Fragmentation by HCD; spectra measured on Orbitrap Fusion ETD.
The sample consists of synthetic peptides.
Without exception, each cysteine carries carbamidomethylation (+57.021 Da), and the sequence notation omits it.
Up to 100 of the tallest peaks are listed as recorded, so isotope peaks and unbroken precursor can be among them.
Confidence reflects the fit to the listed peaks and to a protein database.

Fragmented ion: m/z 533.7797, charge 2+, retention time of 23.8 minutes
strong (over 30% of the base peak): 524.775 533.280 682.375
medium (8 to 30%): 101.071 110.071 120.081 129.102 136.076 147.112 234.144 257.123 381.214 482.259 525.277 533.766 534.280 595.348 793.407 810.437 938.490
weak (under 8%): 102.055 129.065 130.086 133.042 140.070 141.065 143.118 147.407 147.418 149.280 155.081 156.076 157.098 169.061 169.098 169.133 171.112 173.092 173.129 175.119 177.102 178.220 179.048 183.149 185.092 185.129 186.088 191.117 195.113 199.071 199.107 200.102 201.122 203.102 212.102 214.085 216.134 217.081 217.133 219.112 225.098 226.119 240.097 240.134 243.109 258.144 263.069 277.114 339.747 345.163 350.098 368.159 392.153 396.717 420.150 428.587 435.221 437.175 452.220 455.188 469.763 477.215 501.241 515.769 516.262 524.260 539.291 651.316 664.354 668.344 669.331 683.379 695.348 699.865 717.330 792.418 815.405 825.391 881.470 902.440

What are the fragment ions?
y1 = 147.112; y2 = 234.144; y3 = 381.214; y4 = 482.259; y5 = 595.348; y6 = 682.375; y7 = 810.437; y8 = 881.470; y9 = 938.490; b2 = 186.088; b3 = 257.123; y1-H2O = 129.102; y1-NH3 = 130.086; y2-H2O = 216.134; y6-H2O = 664.354; y7-H2O = 792.418; y7-NH3 = 793.407; y7-H2O 2+ = 396.717; b2-NH3 = 169.061; b3-NH3 = 240.097; b4-NH3 = 368.159; b5-NH3 = 455.188; b7-H2O = 668.344; b7-NH3 = 669.331; b8-H2O = 815.405; b9-H2O = 902.440; a1 = 101.071; prec-H2O 2+ = 524.775; GA internal = 129.065; SL-CO internal = 173.129; AQ internal = 200.102; SL internal = 201.122; imm. F = 120.081; prec-H2O 2+ isotope = 525.277; y6 isotope = 683.379

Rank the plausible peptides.
1. QGAQSLTFSK - 99%

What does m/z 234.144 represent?
At m/z 234.144: y2, corresponding to the last 2 residues (SK), charge 1+.

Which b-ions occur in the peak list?
b2 and b3.